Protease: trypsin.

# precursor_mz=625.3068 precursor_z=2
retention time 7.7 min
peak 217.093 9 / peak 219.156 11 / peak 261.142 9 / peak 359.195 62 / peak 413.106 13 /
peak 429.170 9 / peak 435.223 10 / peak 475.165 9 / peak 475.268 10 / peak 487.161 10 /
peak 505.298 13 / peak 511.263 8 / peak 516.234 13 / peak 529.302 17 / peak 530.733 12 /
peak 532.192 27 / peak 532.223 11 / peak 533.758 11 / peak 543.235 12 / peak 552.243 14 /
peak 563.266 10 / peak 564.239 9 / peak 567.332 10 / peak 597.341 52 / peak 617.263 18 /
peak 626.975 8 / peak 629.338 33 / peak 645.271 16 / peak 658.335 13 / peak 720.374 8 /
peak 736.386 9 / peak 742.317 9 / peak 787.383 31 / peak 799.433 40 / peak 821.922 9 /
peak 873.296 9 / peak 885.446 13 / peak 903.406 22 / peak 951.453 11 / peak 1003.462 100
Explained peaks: 359.195 -> y3 +PDK, 529.302 -> y5 +GI, 658.335 -> y6 +E, 787.383 -> y7 +E, 1003.462 -> y9 +TD, 475.165 -> int(TDEE)
Likeliest peptide: FVTDEEGIPDK
Estimated confidence: 99%
Next best: none found
Molecular formula: C55H84N12O21
Explained intensity: 32%
From protein: Phosphoglycerate kinase (PGK, A0A122I5U5)
Residues: 299-309
Taxon: Plasmodium berghei
Precursor neutral mass: 1248.599 Da